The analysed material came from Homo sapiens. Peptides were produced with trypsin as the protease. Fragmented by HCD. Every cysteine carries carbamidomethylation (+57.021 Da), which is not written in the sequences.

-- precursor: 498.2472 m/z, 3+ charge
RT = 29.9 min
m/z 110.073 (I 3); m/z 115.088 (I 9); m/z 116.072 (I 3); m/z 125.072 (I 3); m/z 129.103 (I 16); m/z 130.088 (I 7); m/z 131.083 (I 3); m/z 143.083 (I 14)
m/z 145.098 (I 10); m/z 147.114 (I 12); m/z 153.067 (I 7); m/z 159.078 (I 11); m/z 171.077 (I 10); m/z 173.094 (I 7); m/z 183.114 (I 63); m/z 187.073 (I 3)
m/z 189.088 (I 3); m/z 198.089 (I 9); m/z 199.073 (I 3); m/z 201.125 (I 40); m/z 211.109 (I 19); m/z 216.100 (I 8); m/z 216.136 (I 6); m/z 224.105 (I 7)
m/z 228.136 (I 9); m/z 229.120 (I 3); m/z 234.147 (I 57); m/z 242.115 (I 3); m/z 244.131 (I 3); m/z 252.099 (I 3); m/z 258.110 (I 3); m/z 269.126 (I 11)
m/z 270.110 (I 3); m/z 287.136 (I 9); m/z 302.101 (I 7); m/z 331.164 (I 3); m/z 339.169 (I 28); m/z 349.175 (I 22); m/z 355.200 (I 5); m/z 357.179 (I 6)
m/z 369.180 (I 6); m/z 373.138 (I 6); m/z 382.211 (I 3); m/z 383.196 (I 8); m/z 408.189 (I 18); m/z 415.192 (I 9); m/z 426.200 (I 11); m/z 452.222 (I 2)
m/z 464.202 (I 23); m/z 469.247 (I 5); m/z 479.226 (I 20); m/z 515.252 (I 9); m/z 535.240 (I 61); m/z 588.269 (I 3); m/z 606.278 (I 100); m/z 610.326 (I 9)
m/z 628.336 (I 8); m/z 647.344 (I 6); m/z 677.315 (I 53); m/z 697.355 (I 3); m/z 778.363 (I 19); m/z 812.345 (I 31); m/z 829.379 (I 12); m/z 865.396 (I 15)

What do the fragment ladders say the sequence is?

Precursor record: m/z 498.2472 | charge 3+ | neutral mass 1491.720 Da.

y ladder from the C-terminus, baseline water + proton = 19.018:
y1 147.114: +128.096 = K
y2 234.147: +87.033 = S
y3 349.175: +115.028 = D
y4 464.202: +115.027 = D
y5 535.240: +71.038 = A
y6 606.278: +71.038 = A
y7 677.315: +71.037 = A
y8 778.363: +101.048 = T
y9 865.396: +87.033 = S
From the final y ion to the whole peptide (MH+): 627.33 = a stretch of undetermined residues

b series, N-terminal end first, starting from the mass of a proton (1.007):
b2 229.120: +228.113 = a gap that fits D + L/I, or E + V, or M + P (order open)
b3 357.179: +128.059 = Q
b5 515.252: +158.073 = a gap that fits A + S, or G + T (order open)
b6 628.336: +113.084 = L/I

Reading, N- to C-terminus: <gap 228.113>Q<gap 158.073>LSTAAADDSK (unresolved stretches are given as masses). I and L are not distinguished.

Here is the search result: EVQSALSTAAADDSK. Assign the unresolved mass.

Gap 228.113 -> EV (228.111)
Gap 158.073 -> SA (158.069)
Peptide mass: 1491.705 Da (calculated).

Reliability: high
Labelled peaks: 147.114 = y1 | 234.147 = y2 | 349.175 = y3 | 464.202 = y4 | 535.240 = y5 | 606.278 = y6 | 677.315 = y7 | 778.363 = y8 | 865.396 = y9 | 229.120 = b2 | 357.179 = b3 | 515.252 = b5 | 628.336 = b6 | 129.103 = y1-H2O | 130.088 = y1-NH3 | 216.136 = y2-H2O | 331.164 = y3-H2O | 588.269 = y6-H2O | 211.109 = b2-H2O | 339.169 = b3-H2O | 426.200 = b4-H2O | 610.326 = b6-H2O | 697.355 = b7-H2O | 201.125 = a2 | 115.088 = int(AA-CO) | 131.083 = int(SA-CO) | 143.083 = int(AA) | 145.098 = int(TA-CO) | 159.078 = int(SA) | 171.077 = int(ST-H2O) | 173.094 = int(TA) | 187.073 = int(AD) | 189.088 = int(ST) | 198.089 = int(QS-H2O) | 216.100 = int(QS) | 228.136 = int(VQ) | 244.131 = int(TAA) | 258.110 = int(AAD) | 269.126 = int(QSA-H2O) | 287.136 = int(QSA) | 302.101 = int(ADD) | 373.138 = int(AADD)